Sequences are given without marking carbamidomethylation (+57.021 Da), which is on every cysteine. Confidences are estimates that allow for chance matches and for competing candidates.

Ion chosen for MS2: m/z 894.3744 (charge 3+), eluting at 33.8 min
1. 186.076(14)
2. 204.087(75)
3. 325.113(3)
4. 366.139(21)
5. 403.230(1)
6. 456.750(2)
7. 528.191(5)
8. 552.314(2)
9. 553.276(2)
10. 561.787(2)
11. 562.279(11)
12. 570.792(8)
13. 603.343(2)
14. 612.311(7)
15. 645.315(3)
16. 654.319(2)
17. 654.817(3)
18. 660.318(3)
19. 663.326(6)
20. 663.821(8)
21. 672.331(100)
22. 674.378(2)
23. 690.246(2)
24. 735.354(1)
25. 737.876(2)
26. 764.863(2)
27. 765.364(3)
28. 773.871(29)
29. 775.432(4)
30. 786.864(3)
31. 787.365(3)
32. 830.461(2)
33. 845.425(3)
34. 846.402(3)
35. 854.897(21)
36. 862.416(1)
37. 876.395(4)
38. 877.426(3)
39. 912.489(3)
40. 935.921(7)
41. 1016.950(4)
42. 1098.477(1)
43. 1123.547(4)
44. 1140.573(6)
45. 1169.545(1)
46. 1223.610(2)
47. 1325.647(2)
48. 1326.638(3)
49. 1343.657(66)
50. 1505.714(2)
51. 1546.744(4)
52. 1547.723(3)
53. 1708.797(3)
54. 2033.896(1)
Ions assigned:
HexNAc-H2O oxonium	186.076
HexNAc oxonium	204.087
HexHexNAc oxonium	366.139
y3	403.230
y8 2+	456.750
Hex2HexNAc oxonium	528.191
Y0 2+	570.792
y5	603.343
Y1 2+	672.331
y6	674.378
Y2 2+	773.871
y7	775.432
Y3 2+	854.897
y8	912.489
Y4 2+	935.921
Y5 2+	1016.950
Y0	1140.573
Y1	1343.657
Y2	1546.744
Y3	1708.797
Rank 1: NN(+1540.53)HTASILDR (prob. 0.90)
Modified residues: an N-glycan of composition HexNAc2Hex7 on N2
Molecular formula: C104H173N19O62
Theoretical neutral mass: 2680.0968 Da
Error: +1.7 ppm
Bonds covered: 5 of 9
Protein: CD63 antigen (CD63, P08962)
Residues: 129-138
Organism: Homo sapiens
Stretches of unproven order: S6-I7, L8-R10

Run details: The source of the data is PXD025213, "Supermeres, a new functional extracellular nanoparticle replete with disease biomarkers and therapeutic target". The sample originates from Homo sapiens. Protease used: trypsin. Precursors were fragmented using HCD; instrument: Q Exactive Plus.